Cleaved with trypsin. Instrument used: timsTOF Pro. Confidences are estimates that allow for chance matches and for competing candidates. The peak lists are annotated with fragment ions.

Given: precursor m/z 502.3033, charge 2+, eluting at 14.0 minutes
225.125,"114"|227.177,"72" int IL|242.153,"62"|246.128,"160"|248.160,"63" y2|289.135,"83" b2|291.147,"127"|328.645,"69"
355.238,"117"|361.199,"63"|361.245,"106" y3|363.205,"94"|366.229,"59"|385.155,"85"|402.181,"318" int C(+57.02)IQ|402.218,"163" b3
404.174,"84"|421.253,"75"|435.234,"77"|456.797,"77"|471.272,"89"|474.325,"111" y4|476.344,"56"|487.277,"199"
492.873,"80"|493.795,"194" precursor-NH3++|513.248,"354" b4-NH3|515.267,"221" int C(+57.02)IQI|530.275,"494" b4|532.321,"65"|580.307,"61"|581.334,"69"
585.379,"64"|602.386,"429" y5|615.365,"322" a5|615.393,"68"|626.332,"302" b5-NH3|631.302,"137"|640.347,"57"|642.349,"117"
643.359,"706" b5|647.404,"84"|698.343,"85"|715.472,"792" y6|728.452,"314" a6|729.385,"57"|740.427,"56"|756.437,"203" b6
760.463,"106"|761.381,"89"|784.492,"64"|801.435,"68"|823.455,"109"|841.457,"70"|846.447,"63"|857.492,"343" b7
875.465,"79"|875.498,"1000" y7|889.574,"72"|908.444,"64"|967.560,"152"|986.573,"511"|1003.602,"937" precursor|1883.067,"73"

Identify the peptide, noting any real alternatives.
1. KC(+57.02)IQILTK	confident, 99%

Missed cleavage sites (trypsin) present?
1, on the C-terminal side of K1.

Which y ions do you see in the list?
y2, y3, y4, y5, y6 and y7.

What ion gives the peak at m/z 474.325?
The peak at m/z 474.325 is the ion y4, which here means the last 4 residues (ILTK), charge 1+.

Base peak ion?
m/z 875.498 is y7: the last 7 residues (CIQILTK), charge 1+.